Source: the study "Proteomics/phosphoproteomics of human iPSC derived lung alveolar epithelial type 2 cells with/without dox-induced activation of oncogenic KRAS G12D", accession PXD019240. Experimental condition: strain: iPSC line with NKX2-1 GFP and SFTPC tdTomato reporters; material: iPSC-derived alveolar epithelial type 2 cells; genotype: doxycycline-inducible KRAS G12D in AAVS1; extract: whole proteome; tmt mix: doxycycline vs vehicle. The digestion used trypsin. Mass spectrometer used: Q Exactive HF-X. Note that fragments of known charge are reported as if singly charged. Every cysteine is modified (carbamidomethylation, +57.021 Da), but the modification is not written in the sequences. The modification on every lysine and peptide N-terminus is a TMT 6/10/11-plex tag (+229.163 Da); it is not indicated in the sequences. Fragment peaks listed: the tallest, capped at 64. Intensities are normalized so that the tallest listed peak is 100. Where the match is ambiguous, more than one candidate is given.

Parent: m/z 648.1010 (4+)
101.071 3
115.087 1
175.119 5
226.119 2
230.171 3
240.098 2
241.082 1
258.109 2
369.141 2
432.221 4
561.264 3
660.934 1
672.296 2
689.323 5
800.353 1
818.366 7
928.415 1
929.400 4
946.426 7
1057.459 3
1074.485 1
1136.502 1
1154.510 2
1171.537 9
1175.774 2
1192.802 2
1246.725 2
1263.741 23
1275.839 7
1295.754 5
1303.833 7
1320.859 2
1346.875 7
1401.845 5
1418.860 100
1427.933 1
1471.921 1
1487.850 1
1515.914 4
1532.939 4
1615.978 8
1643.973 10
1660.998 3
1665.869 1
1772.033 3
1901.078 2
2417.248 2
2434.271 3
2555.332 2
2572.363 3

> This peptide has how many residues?
The peptide is 16 residues long.

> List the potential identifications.
* KSKSGQDPQQEQEQER, probability 0.99

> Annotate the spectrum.
101.07 imm. Q
175.12 y1
226.12 internal-PQ
230.17 tag ion
240.10 internal-QE-18
258.11 internal-QE
432.22 y3
561.26 y4
672.30 y5-17
689.32 y5
800.35 y6-18
818.37 y6
928.42 y7-18
929.40 y7-17
946.43 y7
1057.46 y8-17
1074.49 y8
1154.51 y9-17
1171.54 y9
1175.77 b5
1275.84 a6
1303.83 b6
1401.85 b7-17
1418.86 b7
1515.91 b8
1615.98 a9
1643.97 b9
1772.03 b10
1901.08 b11

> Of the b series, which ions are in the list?
b5, b6, b7, b8, b9, b10 and b11.